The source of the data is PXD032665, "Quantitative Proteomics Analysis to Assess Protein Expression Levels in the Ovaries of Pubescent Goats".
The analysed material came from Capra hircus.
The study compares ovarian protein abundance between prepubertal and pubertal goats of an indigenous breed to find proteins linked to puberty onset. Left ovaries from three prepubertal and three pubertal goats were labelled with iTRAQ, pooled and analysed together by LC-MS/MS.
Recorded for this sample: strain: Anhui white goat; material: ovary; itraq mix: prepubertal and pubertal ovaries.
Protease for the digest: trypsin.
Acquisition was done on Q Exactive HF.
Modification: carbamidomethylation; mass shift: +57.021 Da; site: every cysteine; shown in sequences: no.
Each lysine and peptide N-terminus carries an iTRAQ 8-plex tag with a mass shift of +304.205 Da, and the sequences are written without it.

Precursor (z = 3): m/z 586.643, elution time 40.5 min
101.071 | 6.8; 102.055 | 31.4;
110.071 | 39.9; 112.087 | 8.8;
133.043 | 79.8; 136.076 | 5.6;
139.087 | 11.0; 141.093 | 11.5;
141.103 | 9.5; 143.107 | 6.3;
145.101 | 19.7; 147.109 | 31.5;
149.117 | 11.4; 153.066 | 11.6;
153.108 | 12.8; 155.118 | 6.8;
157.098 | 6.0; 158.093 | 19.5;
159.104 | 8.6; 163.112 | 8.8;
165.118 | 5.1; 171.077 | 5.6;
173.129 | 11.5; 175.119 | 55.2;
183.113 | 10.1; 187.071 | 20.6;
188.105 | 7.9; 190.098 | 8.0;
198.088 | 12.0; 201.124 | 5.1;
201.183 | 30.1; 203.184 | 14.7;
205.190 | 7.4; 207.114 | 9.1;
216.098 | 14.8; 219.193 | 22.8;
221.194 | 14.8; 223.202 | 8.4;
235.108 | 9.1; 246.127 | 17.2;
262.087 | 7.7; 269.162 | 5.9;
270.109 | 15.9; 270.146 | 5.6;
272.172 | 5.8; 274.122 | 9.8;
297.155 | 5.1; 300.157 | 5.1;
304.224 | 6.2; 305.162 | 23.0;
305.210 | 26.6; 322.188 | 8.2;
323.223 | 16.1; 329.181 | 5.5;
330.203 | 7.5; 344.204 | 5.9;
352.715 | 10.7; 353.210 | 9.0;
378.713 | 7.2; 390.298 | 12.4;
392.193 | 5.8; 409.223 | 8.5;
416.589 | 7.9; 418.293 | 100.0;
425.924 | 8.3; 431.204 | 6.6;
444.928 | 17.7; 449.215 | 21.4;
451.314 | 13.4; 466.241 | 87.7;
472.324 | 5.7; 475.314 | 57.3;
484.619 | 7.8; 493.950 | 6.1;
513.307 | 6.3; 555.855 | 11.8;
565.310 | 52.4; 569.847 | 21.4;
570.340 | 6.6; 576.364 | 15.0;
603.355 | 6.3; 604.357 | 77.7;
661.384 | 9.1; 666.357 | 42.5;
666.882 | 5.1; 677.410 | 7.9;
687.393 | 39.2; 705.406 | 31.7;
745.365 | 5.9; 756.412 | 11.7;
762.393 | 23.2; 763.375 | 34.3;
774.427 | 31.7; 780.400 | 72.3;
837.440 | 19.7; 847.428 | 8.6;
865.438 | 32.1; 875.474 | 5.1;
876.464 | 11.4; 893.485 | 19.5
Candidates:
1) LGETCINTVGSFR, probability 99%
PTMs: only the fixed ones; Calculated monoisotopic mass: 1756.9085 Da
What each peak is:
418.29 → b1
466.24 → y4
133.04 → C(cam) immonium
604.36 → b3
780.40 → y7
475.31 → b2
175.12 → y1
565.31 → y5
666.36 → y6
687.39 → b4-H2O
763.38 → y7-NH3
865.44 → b5
705.41 → b4
102.06 → E immonium
305.21 → tag ion
762.39 → y7-H2O
305.16 → y2-NH3
449.22 → y4-NH3
187.07 → internal GE
837.44 → a5
158.09 → y1-NH3
893.49 → y8
246.13 → internal CI-CO
576.36 → a3
216.10 → internal NT
390.30 → a1
198.09 → internal NT-H2O
173.13 → internal TV-CO
876.46 → y8-NH3
183.11 → internal TV-H2O
274.12 → internal CI
207.11 → internal SF-CO
235.11 → internal SF
112.09 → R-NH3 immonium
847.43 → b5-H2O
409.22 → y3
322.19 → y2
677.41 → a4
188.11 → internal NT-CO
262.09 → internal TC
157.10 → internal VG
392.19 → y3-NH3
329.18 → internal INT
201.12 → internal TV
875.47 → y8-H2O